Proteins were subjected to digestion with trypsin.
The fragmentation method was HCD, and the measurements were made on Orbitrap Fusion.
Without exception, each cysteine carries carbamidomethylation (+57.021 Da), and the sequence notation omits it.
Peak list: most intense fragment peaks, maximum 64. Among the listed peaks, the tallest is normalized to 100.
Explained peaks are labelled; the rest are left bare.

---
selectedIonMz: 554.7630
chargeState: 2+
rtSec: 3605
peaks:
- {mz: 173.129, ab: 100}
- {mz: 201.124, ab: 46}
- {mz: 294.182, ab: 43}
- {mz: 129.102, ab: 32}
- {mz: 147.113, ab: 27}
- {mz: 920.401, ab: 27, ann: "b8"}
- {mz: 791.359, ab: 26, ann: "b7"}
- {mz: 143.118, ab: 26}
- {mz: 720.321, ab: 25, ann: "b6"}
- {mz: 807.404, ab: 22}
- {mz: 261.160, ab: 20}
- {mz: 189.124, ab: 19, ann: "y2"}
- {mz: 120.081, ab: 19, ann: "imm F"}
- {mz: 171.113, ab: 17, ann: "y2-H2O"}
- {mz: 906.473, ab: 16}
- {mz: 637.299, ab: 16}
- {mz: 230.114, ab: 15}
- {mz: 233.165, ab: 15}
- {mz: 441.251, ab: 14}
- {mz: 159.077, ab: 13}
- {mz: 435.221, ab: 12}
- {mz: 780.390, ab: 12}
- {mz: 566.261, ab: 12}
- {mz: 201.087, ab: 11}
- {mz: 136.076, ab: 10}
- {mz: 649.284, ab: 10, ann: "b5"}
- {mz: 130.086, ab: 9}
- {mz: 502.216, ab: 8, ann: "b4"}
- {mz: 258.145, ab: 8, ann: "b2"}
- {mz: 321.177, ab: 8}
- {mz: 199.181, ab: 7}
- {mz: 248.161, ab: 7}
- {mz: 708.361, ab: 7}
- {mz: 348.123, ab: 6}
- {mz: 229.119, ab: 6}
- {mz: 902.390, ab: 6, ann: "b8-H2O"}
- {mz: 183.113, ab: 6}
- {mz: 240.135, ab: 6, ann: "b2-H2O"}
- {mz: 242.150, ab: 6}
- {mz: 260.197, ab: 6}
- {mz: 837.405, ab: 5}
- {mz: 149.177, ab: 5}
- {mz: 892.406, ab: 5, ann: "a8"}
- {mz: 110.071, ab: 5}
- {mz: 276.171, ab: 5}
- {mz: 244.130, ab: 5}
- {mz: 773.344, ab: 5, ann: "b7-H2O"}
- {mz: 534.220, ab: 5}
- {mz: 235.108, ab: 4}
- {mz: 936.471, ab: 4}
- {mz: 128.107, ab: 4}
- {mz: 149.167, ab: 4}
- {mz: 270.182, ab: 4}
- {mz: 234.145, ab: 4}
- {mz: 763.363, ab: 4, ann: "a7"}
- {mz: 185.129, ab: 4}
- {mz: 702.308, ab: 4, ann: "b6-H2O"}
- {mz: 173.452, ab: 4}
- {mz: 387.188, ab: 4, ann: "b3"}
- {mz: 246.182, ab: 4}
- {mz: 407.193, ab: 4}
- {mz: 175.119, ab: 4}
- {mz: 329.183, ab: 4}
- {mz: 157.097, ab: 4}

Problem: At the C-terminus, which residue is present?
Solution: Alanine, written A.

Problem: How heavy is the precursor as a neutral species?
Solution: 1107.511 Da. Working: subtract the proton mass 1.00728 from the m/z, then multiply by 2.

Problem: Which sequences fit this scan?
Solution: KEEDFAAEVA - 0.99